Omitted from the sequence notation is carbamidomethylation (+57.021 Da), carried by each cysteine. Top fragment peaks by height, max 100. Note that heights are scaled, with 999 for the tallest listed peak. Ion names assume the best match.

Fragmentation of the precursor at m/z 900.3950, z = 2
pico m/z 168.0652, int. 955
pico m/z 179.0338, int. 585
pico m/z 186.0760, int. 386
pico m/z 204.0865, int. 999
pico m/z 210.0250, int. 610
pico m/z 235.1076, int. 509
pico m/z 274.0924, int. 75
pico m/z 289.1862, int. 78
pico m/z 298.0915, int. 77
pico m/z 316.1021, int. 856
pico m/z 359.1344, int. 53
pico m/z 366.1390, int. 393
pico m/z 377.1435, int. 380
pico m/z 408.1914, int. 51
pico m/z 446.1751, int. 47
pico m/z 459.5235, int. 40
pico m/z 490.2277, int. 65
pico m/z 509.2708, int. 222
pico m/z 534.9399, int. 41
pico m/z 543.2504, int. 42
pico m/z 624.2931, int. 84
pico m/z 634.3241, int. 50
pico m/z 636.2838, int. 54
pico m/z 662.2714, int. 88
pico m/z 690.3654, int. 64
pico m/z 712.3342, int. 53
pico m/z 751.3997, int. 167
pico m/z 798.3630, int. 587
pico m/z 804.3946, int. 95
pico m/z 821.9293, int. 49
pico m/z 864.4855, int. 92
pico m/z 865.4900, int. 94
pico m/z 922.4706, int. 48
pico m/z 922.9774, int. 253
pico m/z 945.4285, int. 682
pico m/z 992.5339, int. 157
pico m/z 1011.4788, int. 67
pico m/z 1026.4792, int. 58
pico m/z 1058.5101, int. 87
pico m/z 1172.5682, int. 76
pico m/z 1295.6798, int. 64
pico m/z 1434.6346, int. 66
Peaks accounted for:
289.1862 y3 +AAK
509.2708 y5 +GY
624.2931 y6 +D
798.3630 y8 +SS
945.4285 y9 +F
1058.5101 y10 +L
1172.5682 y11 +N
377.1435 b3 +DFN
490.2277 b4 +L
359.1344 b3-H2O
235.1076 a2
168.0652 HexNAc-2H2O
186.0760 HexNAc-H2O
204.0865 HexNAc
366.1390 HexHexNAc
1434.6346 Y0
Peptide: DFNLFSSDGYAAK and O-linked sugar of composition HexNAc1Hex1 (+365.132 Da), position not fixed by the fragments, 90%
Measured neutral mass: 1798.775 Da

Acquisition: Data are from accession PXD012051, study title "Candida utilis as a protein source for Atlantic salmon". The biological material was derived from Salmo salar. Atlantic salmon were fed a fishmeal control diet or diets with soybean meal and/or Candida utilis yeast to study distal intestine responses and plasma proteome changes. Plasma from four fish per diet (fishmeal, soybean meal, soybean meal plus 200 g/kg C. utilis, fishmeal plus 200 g/kg C. utilis) was sampled after 30 days of feeding and analysed by label-free proteomics. Sample details: material: blood plasma. enzyme=trypsin. Mass spectrometer: Q Exactive.